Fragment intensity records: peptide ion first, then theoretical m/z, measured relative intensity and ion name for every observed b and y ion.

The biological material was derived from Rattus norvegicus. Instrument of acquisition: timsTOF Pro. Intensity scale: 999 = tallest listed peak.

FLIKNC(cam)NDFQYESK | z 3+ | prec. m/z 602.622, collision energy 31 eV
261.160 642 b2
526.251 999 y4
654.309 678 y5
716.812 562 y11²⁺
773.354 669 y12²⁺
801.378 285 y6
829.896 562 y13²⁺
916.405 268 y7
1005.482 259 b8
1030.448 508 y8

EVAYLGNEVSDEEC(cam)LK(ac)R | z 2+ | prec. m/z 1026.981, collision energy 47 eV
229.118 589 b2
300.155 841 b3
345.224 834 y2
458.309 575 y3
463.219 891 b4
576.303 388 b5
618.339 568 y4
633.324 575 b6
747.367 999 b7
747.382 316 y5
876.410 597 b8
876.424 554 y6
975.478 575 b9
991.451 453 y7
1062.510 359 b10
1078.483 654 y8
1177.537 323 b11
1177.552 323 y9
1306.580 331 b12
1306.594 323 y10
1420.637 230 y11
1477.659 639 y12
1590.743 72 y13

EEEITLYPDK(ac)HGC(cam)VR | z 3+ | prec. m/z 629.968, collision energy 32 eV
259.092 214 b2
388.135 287 b3
399.706 365 y6²⁺
434.218 293 y3
457.219 314 y7²⁺
491.239 232 y4
501.219 226 b4
505.745 851 y8²⁺
587.277 999 y9²⁺
602.267 305 b5
628.298 202 y5
643.819 785 y10²⁺
694.343 567 y11²⁺
715.351 115 b6
750.885 253 y12²⁺
798.404 257 y6
815.406 250 y13²⁺
878.414 27 b7
879.928 175 y14²⁺
913.431 30 y7
1010.484 462 y8
1173.547 208 y9
1286.631 60 y10

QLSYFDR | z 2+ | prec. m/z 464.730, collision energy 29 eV
290.146 164 y2
437.214 248 y3
600.278 304 y4
687.310 999 y5
800.394 161 y6